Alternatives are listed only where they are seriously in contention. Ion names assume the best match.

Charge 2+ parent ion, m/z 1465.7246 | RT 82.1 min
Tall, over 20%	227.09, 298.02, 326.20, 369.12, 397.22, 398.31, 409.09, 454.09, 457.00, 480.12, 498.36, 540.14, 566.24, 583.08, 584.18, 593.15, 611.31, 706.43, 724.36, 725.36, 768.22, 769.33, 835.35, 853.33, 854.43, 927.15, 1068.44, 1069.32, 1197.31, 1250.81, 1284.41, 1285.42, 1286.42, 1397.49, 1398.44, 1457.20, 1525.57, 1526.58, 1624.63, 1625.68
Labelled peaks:
298.02,b3
369.12,a4
397.22,b4
480.12,b5-H2O
593.15,b6-H2O or y4-NH3
611.31,b6
724.36,b7
768.22,y6
769.33,y6 isotope
835.35,b8-H2O
853.33,b8
1068.44,y9
1069.32,y9 isotope
1197.31,y10
1284.41,y11
1397.49,y12
1398.44,y12 isotope
1525.57,y13
1526.58,y13 isotope
1624.63,y14
1625.68,y14 isotope
What it could be:
1. APEVTILEPLQDVQLSEGQDASFQC[+57.0215]R (prob. 90%)
Chemical formula: C125H200N34O45S
Monoisotopic mass: 2929.4128 Da
Cleavages seen: 12 of 25
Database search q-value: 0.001
Protein match: Obscurin (OBSCN, Q5VST9)
Organism: Homo sapiens
Precursor neutral mass: 2929.435 Da

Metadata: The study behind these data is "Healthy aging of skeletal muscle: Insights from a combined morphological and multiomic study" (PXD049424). The sample material stems from Homo sapiens. Sample conditions: material: skeletal muscle biopsy; clinical group: healthy (no neuromuscular disorder); extract: whole tissue protein lysate, tryptic digest. Digestion: trypsin. Fragmentation: HCD; instrument: Orbitrap Fusion Lumos. Fragments were measured at unit resolution, so match them within 0.5 m/z.